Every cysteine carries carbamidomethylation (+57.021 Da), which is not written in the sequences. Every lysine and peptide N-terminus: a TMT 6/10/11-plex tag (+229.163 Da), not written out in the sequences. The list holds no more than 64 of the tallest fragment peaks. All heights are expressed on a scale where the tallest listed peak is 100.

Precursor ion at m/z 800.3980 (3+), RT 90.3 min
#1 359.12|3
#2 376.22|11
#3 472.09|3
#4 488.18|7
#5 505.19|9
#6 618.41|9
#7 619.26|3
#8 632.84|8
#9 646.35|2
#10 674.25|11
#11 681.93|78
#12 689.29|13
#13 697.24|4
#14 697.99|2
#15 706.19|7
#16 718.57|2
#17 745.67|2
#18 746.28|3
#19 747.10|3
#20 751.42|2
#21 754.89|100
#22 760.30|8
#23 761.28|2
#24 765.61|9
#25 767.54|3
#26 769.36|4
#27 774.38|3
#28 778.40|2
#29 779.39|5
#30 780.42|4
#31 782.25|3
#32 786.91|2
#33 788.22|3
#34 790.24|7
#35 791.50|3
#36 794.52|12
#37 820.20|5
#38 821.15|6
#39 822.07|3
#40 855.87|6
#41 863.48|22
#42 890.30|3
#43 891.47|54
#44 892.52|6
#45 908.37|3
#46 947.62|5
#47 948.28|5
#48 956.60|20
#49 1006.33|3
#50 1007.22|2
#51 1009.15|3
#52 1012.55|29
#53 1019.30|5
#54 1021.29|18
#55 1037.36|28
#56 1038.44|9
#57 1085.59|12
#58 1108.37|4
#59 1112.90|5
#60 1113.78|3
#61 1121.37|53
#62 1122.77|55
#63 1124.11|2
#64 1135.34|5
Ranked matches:
1. EEGEFSEAREDMAALEK - 99%
Modifications: only the fixed ones
Monoisotopic mass: 2398.1728 Da
Explained intensity: 64%
Precursor neutral mass: 2398.172 Da
Peptide ends: one end was not made by the enzyme
Order not shown by the fragments: G3-E4, F5-S6
Identified fragments:
#1 359.12|3 <unassigned>
#2 376.22|11 <y1>
#3 472.09|3 <unassigned>
#4 488.18|7 <unassigned>
#5 505.19|9 <y2>
#6 618.41|9 <y3>
#7 619.26|3 <y3 iso1>
#8 632.84|8 <b9 2+>
#9 646.35|2 <unassigned>
#10 674.25|11 <b4>
#11 681.93|78 <y10 2+>
#12 689.29|13 <y4>
#13 697.24|4 <b10 2+>
#14 697.99|2 <unassigned>
#15 706.19|7 <unassigned>
#16 718.57|2 <unassigned>
#17 745.67|2 <unassigned>
#18 746.28|3 <unassigned>
#19 747.10|3 <unassigned>
#20 751.42|2 <unassigned>
#21 754.89|100 <b11 2+>
#22 760.30|8 <y5>
#23 761.28|2 <y5 iso1>
#24 765.61|9 <unassigned>
#25 767.54|3 <unassigned>
#26 769.36|4 <unassigned>
#27 774.38|3 <unassigned>
#28 778.40|2 <unassigned>
#29 779.39|5 <unassigned>
#30 780.42|4 <unassigned>
#31 782.25|3 <unassigned>
#32 786.91|2 <unassigned>
#33 788.22|3 <unassigned>
#34 790.24|7 <unassigned>
#35 791.50|3 <unassigned>
#36 794.52|12 <parent-H2O 3+>
#37 820.20|5 <unassigned>
#38 821.15|6 <unassigned>
#39 822.07|3 <unassigned>
#40 855.87|6 <b13 2+>
#41 863.48|22 <y13 2+>
#42 890.30|3 <b6-H2O>
#43 891.47|54 <y6>
#44 892.52|6 <y6 iso1>
#45 908.37|3 <b6>
#46 947.62|5 <unassigned>
#47 948.28|5 <unassigned>
#48 956.60|20 <y15 2+>
#49 1006.33|3 <unassigned>
#50 1007.22|2 <unassigned>
#51 1009.15|3 <unassigned>
#52 1012.55|29 <b16 2+>
#53 1019.30|5 <unassigned>
#54 1021.29|18 <y16 2+>
#55 1037.36|28 <b7>
#56 1038.44|9 <b7 iso1>
#57 1085.59|12 <unassigned>
#58 1108.37|4 <b8>
#59 1112.90|5 <unassigned>
#60 1113.78|3 <unassigned>
#61 1121.37|53 <unassigned>
#62 1122.77|55 <unassigned>
#63 1124.11|2 <unassigned>
#64 1135.34|5 <unassigned>

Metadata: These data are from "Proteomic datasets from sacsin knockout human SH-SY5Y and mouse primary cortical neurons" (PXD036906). The sample material stems from Mus musculus. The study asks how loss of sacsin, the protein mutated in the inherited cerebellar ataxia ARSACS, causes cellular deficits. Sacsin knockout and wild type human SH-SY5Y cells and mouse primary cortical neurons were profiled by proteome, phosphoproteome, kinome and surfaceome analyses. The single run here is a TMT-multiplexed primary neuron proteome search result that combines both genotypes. The peptides result from digestion with trypsin. Fragmentation | CID. Fragment tolerance: 0.5 m/z.